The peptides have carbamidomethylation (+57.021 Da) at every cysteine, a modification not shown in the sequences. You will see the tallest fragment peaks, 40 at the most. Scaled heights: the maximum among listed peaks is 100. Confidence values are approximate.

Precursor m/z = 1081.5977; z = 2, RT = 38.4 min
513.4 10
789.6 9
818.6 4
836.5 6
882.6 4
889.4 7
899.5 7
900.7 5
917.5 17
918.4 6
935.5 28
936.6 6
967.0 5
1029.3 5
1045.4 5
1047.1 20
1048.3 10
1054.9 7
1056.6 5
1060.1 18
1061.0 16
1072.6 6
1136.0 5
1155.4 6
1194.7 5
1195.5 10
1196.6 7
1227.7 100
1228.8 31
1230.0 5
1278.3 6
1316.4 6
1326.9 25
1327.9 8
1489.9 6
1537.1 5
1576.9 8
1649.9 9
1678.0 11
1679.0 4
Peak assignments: y5 513.4; y7 789.6; y11 1227.7; y12 1326.9; y13 1489.9; y14 1576.9; y15 1678.0; b9 836.5; b10 935.5; b16 1649.9; y20-H2O++ 1029.3; b10-H2O 917.5; prec-H2O++ 1072.6; b10-H2O iso1 918.4; b10 iso1 936.6; y11 iso1 1228.8; y12 iso1 1327.9; y15 iso1 1679.0
Leading candidate: SGAGLVTSYVPLEVYLPVAAR
Confidence: 90%
Mods: none | Calculated monoisotopic mass: 2161.1783 Da | Precursor error: +1.2 ppm | Residues whose order the peaks leave open: S1-V6, P11-V14, Y15-L16, P17-R21

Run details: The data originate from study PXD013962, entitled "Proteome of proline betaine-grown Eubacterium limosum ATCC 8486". Derived from Eubacterium limosum. Conditions of this sample: strain: ATCC 8486; material: cells; medium: defined medium with 50 mM proline betaine; treatment: growth substrate proline betaine. The digest was prepared with trypsin. Source instrument: Orbitrap Fusion. Fragment m/z values are accurate only to about 0.5.